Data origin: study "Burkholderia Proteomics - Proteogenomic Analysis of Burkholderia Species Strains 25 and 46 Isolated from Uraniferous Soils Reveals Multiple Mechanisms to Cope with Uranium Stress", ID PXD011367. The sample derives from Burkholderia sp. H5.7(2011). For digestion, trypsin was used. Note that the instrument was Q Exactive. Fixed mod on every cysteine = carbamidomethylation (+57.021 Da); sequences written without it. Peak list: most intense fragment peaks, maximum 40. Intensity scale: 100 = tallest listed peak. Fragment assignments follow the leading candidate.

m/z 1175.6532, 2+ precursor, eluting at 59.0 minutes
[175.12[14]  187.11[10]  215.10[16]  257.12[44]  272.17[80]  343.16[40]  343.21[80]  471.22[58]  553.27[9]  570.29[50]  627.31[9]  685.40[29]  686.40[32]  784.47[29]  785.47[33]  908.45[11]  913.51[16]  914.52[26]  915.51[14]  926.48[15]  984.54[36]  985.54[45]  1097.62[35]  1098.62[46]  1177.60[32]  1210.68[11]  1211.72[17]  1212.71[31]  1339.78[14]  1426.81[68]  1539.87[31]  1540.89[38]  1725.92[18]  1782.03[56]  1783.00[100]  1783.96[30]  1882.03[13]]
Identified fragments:
  175.12 y1 +R
  272.17 y2 +P
  343.21 y3 +A
  685.40 y6 +QTL
  784.47 y7 +V
  913.51 y8 +E
  984.54 y9 +A
  1097.62 y10 +I
  215.10 b2 +DV
  343.16 b3 +Q
  471.22 b4 +Q
  570.29 b5 +V
  627.31 b6 +G
  553.27 b5-17
  908.45 b9-17
  187.11 a2
  257.12 QQ internal
  1098.62 y10 M+1
Proposed sequence: DVQQVGGQLSQIIAEVQTLAPR
Confidence in the match: almost certain, 99%
PTMs: none; Formula: C101H172N30O34; Explained intensity: 49%; Bonds covered: 13 of 21; Specificity: one end was not made by the enzyme